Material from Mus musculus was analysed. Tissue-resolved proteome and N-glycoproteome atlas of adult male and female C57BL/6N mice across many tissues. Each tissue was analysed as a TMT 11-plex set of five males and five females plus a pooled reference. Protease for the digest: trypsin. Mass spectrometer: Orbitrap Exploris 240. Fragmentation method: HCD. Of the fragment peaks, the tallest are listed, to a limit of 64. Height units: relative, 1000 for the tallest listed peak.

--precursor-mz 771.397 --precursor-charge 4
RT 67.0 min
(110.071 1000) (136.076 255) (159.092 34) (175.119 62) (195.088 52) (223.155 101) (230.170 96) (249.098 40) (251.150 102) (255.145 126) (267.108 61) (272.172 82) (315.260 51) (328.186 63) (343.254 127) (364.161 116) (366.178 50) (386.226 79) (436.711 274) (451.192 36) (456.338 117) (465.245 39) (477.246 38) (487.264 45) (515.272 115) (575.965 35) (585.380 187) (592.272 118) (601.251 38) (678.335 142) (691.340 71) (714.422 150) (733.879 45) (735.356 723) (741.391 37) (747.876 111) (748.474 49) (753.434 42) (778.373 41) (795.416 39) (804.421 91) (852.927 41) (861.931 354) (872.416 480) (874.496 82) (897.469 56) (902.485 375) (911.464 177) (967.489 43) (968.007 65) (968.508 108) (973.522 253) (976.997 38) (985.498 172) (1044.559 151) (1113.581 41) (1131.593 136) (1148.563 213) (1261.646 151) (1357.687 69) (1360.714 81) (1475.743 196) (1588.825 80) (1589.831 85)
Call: [TMT6plex]-ILEEGMAASPEHIDVIYLHGYGWPR
Assignment confidence: 0.99
Mods: a TMT 6/10/11-plex tag on the N-terminus
Formula: C139[13C]4H213N34[15N]O39S
Calculated mass: 3081.5585 Da
Share of listed intensity explained: 95%
Protein's organism: Mus musculus
Measured neutral mass: 3081.559 Da
Order taken from the database: G5-M6, P10-E11, G22-W23
Peak annotations: imm. H (110.071) | imm. Y (136.076) | imm. W (159.092) | y1 (175.119) | internal-HG (195.088) | internal-HI-CO (223.155) | intact tag (230.170) | internal-EH-H2O (249.098) | internal-HI (251.150) | y2-NH3 (255.145) | internal-EH (267.108) | y2 (272.172) | a1 (315.260) | internal-IDV (328.186) | b1 (343.254) | internal-PEH (364.161) | internal-HID (366.178) | y7++ (436.711) | internal-SPEH (451.192) | b2 (456.338) | internal-HIDV (465.245) | internal-PEHI (477.246) | y4 (515.272) | y14+++ (575.965) | b3 (585.380) | internal-PEHID (592.272) | y5 (678.335) | internal-PEHIDV (691.340) | b4 (714.422) | y6 (735.356) | b12++ (747.876) | b5-H2O (753.434) | b13-H2O++ (795.416) | b13++ (804.421) | b14-H2O++ (852.927) | b14++ (861.931) | y7 (872.416) | a6 (874.496) | b6 (902.485) | b15++ (911.464) | y16-H2O++ (967.489) | b16++ (968.007) | b16++ M+1 (968.508) | b7 (973.522) | y8 (985.498) | b8 (1044.559) | b9-H2O (1113.581) | b9 (1131.593) | y9 (1148.563) | y10 (1261.646) | b11 (1357.687) | y11 (1360.714) | y12 (1475.743) | y13 (1588.825) | b13-H2O (1589.831)